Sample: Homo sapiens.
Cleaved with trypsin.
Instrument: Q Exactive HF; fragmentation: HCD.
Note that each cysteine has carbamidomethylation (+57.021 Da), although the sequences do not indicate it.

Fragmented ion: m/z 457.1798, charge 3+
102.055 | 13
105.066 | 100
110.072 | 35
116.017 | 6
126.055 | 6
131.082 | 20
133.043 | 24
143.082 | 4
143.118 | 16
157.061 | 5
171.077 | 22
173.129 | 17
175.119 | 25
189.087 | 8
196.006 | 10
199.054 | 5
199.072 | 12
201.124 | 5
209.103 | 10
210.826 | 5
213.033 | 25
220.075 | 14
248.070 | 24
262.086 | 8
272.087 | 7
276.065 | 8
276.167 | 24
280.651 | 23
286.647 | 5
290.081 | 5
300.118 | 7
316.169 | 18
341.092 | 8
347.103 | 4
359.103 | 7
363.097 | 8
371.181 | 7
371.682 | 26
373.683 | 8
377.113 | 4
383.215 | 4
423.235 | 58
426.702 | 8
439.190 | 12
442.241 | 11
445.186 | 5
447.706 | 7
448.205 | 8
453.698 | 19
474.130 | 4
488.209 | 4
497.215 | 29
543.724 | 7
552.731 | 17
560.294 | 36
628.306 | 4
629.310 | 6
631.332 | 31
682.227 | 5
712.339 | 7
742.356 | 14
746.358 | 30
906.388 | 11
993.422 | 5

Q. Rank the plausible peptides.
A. SCESCDAHFTR
Conf.: very high, 99%

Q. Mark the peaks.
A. 102.06 Imm-E, 110.07 Imm-H, 133.04 Imm-C(cam), 175.12 y1, 209.10 int AH, 220.08 a2, 248.07 b2, 262.09 int CE-CO, 276.07 int CD, 276.17 y2, 280.65 y4^2, 290.08 int CE, 316.17 y5^2, 347.10 int CDA, 359.10 b3-H2O, 363.10 int SCD, 373.68 y6^2, 377.11 b3, 423.24 y3, 445.19 y7-NH3^2, 453.70 y7^2, 488.21 y8-H2O^2, 497.22 y8^2, 552.73 y9-H2O^2, 560.29 y4, 631.33 y5, 746.36 y6, 906.39 y7, 993.42 y8

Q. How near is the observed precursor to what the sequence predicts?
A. Expected m/z 457.1802; deviation -0.8 ppm.